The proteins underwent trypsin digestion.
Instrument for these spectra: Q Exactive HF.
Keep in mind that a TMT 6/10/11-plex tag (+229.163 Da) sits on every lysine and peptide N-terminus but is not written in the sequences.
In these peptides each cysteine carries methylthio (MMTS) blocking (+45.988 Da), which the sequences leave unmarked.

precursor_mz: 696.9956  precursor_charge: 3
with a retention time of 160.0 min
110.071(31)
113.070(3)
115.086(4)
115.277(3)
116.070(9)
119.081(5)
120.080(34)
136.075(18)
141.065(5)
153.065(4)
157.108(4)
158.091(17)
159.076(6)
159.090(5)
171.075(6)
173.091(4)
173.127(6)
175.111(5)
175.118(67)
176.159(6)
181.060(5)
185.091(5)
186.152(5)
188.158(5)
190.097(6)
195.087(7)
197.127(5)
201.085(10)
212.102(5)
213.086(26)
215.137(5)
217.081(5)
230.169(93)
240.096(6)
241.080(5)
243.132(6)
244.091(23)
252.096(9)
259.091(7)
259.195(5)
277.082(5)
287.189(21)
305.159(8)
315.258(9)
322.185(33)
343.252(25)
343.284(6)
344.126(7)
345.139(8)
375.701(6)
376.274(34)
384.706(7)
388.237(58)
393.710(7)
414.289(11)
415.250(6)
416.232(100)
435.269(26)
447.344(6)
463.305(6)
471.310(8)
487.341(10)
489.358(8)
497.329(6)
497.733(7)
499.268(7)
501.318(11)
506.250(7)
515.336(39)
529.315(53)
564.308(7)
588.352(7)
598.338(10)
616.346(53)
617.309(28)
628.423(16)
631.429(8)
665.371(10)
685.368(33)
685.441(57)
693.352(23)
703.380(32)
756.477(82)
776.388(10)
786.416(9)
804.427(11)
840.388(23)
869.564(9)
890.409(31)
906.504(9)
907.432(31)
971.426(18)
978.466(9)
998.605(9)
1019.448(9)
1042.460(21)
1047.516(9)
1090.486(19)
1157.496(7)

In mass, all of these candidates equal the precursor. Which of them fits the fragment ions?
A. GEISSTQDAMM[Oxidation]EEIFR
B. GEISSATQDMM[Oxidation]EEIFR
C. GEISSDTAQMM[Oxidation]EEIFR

Which one? A, GEISSTQDAMM[Oxidation]EEIFR. Matched b and y ions by option: 16 for A, 12 for B and 12 for C.

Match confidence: 95%
Peak annotations: y1 175.118, y2 322.185, y3 435.269, y4 564.308, y5 693.352, y6 840.388, y7 971.426, y8 1042.460, y9 1157.496, b1 287.189, b2 416.232, b3 529.315, b4 616.346, b5 703.380, b6 804.427, b8 1047.516, y1-H2O 157.108, y1-NH3 158.091, y2-NH3 305.159, y6-CH4SO 776.388, y7-CH4SO 907.432, y8-CH4SO 978.466, b4-H2O 598.338, b5-H2O 685.368, b6-H2O 786.416, a1 259.195, a2 388.237, a3 501.318, a4 588.352, internal EI-CO 215.137, internal EE-H2O 241.080, internal EI 243.132, internal QD 244.091, internal EE 259.091, internal M[Oxidation]E 277.082, internal TQD 345.139, Imm-F 120.080, cleaved tag 230.169
Probable second peptide in the scan: LATLGALEAEGTDGHTFR (3+), giving b2 414.289, b3 515.336, y5 617.309, b4 628.423, b5 685.441, b6 756.477, b7 869.564, y8 890.409, b8 998.605, y9 1019.448, y10 1090.486